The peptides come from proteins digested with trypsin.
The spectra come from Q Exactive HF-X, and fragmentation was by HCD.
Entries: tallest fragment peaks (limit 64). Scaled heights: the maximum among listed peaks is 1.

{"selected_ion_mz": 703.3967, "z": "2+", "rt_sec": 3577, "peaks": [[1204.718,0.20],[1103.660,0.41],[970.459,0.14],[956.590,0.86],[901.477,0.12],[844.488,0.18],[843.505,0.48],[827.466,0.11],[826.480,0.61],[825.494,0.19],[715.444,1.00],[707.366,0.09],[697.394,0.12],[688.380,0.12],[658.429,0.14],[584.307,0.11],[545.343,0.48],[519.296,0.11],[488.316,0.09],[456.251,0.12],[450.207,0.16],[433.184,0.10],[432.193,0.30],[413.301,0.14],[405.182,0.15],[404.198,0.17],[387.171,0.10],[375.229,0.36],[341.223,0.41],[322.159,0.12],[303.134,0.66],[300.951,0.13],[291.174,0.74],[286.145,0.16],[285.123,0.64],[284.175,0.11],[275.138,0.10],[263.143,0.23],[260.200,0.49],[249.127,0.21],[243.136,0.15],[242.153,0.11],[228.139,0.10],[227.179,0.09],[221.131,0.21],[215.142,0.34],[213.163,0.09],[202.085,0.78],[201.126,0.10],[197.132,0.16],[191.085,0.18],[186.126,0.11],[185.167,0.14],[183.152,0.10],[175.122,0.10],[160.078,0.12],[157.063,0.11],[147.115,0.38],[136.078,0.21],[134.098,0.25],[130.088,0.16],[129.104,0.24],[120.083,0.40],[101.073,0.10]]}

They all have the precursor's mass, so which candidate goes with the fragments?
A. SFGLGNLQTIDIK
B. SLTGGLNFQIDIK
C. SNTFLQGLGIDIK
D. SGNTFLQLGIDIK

Pick C, SNTFLQGLGIDIK. The b and y ion matches total 4 for A, 5 for B, 11 for C and 4 for D.

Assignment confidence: 0.99
Peaks accounted for: 101.07: immonium Q, 120.08: immonium F, 129.10: y1-H2O, 130.09: y1-NH3, 147.12: y1, 202.09: b2, 221.13: TF-CO internal, 228.14: GLG internal, 242.15: LQ internal, 249.13: TF internal, 260.20: y2, 275.14: a3, 285.12: b3-H2O, 286.15: GID internal, 303.13: b3, 341.22: GLGI internal, 375.23: y3, 432.19: b4-H2O, 450.21: b4, 488.32: y4, 715.44: y7, 825.49: y8-H2O, 826.48: y8-NH3, 843.51: y8, 956.59: y9, 1103.66: y10, 1204.72: y11